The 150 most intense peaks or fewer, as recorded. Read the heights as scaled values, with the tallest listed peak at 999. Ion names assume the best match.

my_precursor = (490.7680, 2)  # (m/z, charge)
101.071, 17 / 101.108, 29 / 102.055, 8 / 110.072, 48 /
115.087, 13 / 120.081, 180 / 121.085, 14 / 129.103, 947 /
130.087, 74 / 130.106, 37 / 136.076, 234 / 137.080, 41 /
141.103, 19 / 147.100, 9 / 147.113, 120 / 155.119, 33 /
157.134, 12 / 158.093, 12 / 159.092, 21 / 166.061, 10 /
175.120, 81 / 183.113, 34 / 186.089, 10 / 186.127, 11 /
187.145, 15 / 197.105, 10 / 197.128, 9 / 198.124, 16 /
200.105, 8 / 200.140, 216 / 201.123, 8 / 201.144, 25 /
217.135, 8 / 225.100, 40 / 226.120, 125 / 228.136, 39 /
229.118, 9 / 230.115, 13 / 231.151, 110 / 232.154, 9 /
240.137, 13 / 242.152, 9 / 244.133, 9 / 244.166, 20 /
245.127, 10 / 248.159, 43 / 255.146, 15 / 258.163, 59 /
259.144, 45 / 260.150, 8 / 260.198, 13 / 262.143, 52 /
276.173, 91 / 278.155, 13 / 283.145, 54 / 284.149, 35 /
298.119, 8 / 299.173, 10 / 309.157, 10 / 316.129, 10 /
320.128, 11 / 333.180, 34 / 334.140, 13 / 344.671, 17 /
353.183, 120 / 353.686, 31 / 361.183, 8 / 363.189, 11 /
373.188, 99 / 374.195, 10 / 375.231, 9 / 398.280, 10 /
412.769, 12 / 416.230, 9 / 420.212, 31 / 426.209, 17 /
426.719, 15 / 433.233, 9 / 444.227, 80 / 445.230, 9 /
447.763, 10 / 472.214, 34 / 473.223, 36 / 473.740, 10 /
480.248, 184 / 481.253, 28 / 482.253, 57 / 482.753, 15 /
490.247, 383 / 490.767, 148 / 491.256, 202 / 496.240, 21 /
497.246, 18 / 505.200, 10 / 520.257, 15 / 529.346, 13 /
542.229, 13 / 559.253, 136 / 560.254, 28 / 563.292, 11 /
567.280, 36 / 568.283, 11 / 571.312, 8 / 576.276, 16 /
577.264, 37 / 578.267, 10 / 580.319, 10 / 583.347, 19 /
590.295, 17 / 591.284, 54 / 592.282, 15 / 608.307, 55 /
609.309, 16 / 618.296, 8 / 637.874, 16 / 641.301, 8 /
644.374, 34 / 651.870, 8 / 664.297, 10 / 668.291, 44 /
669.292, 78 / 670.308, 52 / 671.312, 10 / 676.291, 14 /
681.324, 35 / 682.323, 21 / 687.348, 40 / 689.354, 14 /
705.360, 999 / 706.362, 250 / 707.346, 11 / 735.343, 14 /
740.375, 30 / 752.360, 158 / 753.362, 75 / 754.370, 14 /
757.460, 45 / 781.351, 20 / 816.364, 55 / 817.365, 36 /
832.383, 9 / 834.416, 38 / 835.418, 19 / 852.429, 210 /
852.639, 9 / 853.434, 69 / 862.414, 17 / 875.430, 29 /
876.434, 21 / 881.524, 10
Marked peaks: 147.113 -> y1 +K, 262.143 -> y2 +D, 333.180 -> y3 +A, 480.248 -> y4 +F, 608.307 -> y5 +Q, 705.360 -> y6 +P, 353.183 -> y6(2+), 852.429 -> y7 +F, 426.719 -> y7(2+), 276.173 -> b2 +KF, 834.416 -> b7, 129.103 -> y1-H2O, 130.087 -> y1-NH3, 244.133 -> y2-H2O, 590.295 -> y5-H2O, 591.284 -> y5-NH3, 687.348 -> y6-H2O, 344.671 -> y6-NH3(2+), 258.163 -> b2-H2O, 259.144 -> b2-NH3, 101.108 -> a1, 482.253 -> precursor-NH3(2+), 490.767 -> precursor(2+), 198.124 -> internal PQ-CO, 226.120 -> internal PQ, 334.140 -> internal FAD, 373.188 -> internal FPQ, 444.227 -> internal PQFA, 520.257 -> internal FPQF, 559.253 -> internal PQFAD, 101.071 -> Q immonium, 120.081 -> F immonium, 121.085 -> F immonium M+1, 130.106 -> y1-H2O M+1, 260.150 -> b2-NH3 M+1, 353.686 -> y6(2+) M+1, 445.230 -> internal PQFA M+1, 481.253 -> y4 M+1, 482.753 -> precursor-NH3(2+) M+1, 560.254 -> internal PQFAD M+1, 609.309 -> y5 M+1, 706.362 -> y6 M+1, 835.418 -> b7 M+1, 853.434 -> y7 M+1
Best candidate: KFPQFADK
Match probability: 0.99
Also possible: none in contention
Modified residues: none
Calculated monoisotopic mass: 979.5127 Da
Explained intensity: 58%
Backbone bonds with an ion: 7 of 7
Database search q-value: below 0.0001
Stretches of unproven order: none
Probably co-isolated: NIANFGDTK (2+), giving 228.136 -> b2, 248.159 -> y2, 299.173 -> b3, 363.189 -> y3, 420.212 -> y4, 567.280 -> y5, 681.324 -> y6, 752.360 -> y7

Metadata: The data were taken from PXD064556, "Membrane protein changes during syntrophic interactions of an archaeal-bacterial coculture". Organisms in this study: Nitratidesulfovibrio vulgaris str. Hildenborough and Methanococcus maripaludis S2. Sample details: material: whole cells; medium: CCMA medium, anaerobic, 37 °C; time: stationary phase. Protease: trypsin. Measured on Orbitrap Exploris 480 (HCD).